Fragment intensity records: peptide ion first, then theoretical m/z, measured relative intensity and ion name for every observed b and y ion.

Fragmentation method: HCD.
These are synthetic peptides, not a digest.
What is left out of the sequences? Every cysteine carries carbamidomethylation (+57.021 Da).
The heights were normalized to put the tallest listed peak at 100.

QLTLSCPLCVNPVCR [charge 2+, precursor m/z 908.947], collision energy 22
> 175.119;9 y1
> 242.150;16 b2
> 335.150;8 y2
> 343.198;13 b3
> 456.282;9 b4
> 531.271;50 y4
> 543.314;13 b5
> 557.778;6 y9++
> 637.794;13 y10++
> 645.314;38 y5
> 681.310;3 y11++
> 703.344;18 b6
> 737.852;6 y12++
> 744.382;15 y6
> 788.376;31 y13++
> 904.413;22 y7
> 913.481;7 b8
> 1017.497;3 y8
> 1073.512;5 b9
> 1114.550;100 y9
> 1172.580;9 b10
> 1274.580;32 y10
> 1286.623;11 b11
> 1361.612;33 y11
> 1474.696;10 y12
> 1575.744;9 y13

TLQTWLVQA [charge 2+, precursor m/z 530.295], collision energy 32
> 159.095;9 immonium W
> 215.139;37 b2
> 218.114;100 y2
> 317.182;25 y3
> 343.198;25 b3
> 430.266;9 y4
> 444.245;20 b4
> 630.325;42 b5
> 743.409;73 b6
> 842.477;10 b7

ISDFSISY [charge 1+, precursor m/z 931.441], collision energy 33
> 182.081;10 y1
> 201.123;65 b2
> 269.113;38 y2
> 316.150;100 b3
> 463.219;19 b4
> 550.251;43 b5

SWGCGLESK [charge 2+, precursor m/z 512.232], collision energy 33
> 147.113;3 y1
> 234.145;14 y2
> 274.119;32 b2
> 331.140;4 b3
> 363.187;9 y3
> 468.716;2 y8++
> 476.271;3 y4
> 533.293;12 y5
> 693.324;10 y6
> 750.345;100 y7
> 936.424;1 y8